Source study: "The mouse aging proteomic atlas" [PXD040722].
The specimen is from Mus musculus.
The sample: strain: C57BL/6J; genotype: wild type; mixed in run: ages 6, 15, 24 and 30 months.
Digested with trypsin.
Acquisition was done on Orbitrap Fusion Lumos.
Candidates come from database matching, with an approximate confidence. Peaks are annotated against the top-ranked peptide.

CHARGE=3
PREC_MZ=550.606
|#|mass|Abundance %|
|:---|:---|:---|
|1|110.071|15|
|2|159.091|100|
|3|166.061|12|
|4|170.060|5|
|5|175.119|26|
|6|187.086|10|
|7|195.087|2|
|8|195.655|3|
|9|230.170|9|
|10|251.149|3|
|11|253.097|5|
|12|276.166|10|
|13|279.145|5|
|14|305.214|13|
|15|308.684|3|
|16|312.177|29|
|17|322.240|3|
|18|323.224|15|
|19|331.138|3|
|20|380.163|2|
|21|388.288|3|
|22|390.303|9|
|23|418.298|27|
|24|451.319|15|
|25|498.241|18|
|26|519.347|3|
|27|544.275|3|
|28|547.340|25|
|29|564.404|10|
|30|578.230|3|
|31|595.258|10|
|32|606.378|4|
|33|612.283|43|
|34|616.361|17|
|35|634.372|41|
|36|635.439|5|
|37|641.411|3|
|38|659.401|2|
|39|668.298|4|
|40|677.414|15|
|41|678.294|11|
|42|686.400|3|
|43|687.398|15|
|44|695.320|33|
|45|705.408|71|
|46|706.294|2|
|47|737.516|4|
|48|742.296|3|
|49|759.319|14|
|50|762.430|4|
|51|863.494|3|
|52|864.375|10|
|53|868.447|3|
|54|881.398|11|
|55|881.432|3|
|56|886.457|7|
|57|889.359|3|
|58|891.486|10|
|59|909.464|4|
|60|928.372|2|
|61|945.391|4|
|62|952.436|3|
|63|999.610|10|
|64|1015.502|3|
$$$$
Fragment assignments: 175.119 -> y1 +R; 312.177 -> y2 +H; 498.241 -> y4 +GE; 612.283 -> y5 +N; 759.319 -> y6 +M[Oxidation]; 380.163 -> y6(2+); 945.391 -> y7 +W; 418.298 -> b1 +[TMTpro]-I; 547.340 -> b2 +E; 634.372 -> b3 +S; 705.408 -> b4 +A; 891.486 -> b5 +W; 595.258 -> y5-NH3; 695.320 -> y6-CH4SO; 742.296 -> y6-NH3; 881.398 -> y7-CH4SO; 928.372 -> y7-NH3; 952.436 -> y8-CH4SO; 616.361 -> b3-H2O; 687.398 -> b4-H2O; 390.303 -> a1; 519.347 -> a2; 606.378 -> a3; 677.414 -> a4; 863.494 -> a5; 110.071 -> immonium H; 159.091 -> immonium W; 305.214 -> whole tag
Hits:
* [TMTpro]-IESAWM[Oxidation]NGEHR [secure]
Modifications: a TMTpro tag on the N-terminus and oxidation on M6
Monoisotopic mass: 1648.7952 Da
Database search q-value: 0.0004
Taxon: Mus musculus
Precursor neutral mass: 1648.796 Da
Residues whose order the peaks leave open: G8-E9